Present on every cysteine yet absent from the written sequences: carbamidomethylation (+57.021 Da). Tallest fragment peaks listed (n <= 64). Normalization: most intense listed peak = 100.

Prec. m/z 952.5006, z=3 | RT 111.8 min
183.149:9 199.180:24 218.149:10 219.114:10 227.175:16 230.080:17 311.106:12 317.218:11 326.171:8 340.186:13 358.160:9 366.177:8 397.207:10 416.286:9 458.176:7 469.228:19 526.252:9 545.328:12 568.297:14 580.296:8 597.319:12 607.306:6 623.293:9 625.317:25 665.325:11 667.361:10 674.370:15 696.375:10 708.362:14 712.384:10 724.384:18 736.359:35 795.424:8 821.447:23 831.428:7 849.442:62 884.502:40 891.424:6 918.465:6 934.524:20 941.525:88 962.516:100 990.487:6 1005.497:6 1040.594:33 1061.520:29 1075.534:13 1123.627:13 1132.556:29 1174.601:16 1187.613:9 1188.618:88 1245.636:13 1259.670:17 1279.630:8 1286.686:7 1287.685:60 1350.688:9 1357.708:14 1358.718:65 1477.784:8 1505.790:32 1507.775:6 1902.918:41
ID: ILAGELDHLPEVAFYM[Oxidation]VGPIEEVVAK (prob. 0.99)
Molecular formula: C132H207N29O39S
Calculated monoisotopic mass: 2854.4827 Da
Mass error: -0.9 ppm
Share of listed intensity explained: 68%
Bond coverage: 18 of 25
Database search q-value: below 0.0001
Neutral mass: 2854.480 Da
Order not fixed by the main ion series: G4-D7, P10-E11, P19-I20, A25-K26
Fragment assignments:
a2+	199.180
y2+	218.149
b2+	227.175
int. YM[Oxidation]	311.106
y3+	317.218
int. PEV	326.171
int. LPE	340.186
int. ELD	358.160
int. LDH	366.177
int. PEVA	397.207
y4+	416.286
int. PIEE	469.228
y5+	545.328
int. PIEEV	568.297
int. PIEEVV	667.361
y6+	674.370
b7+	712.384
a8+	821.447
b8-H2O+	831.428
b8+	849.442
y8+	884.502
a9+	934.524
y9+	941.525
b9+	962.516
y10+	1040.594
y11-CH4SO+	1123.627
y11+	1187.613
b11+	1188.618
y23++	1279.630
y12-CH4SO+	1286.686
b12+	1287.685
y12+	1350.688
b13+	1358.718
b14+	1505.790

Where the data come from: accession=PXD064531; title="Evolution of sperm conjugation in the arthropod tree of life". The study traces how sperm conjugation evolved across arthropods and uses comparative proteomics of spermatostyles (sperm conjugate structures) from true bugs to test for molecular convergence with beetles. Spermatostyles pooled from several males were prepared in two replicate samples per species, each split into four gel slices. Conditions of this sample: organism: Cuerna striata; material: spermatostyles (pooled from several males); extract: SDS-PAGE gel slice, in-gel tryptic digest; fraction: gel slice 3. The proteins had been digested by trypsin. Instrument: Orbitrap Fusion Lumos.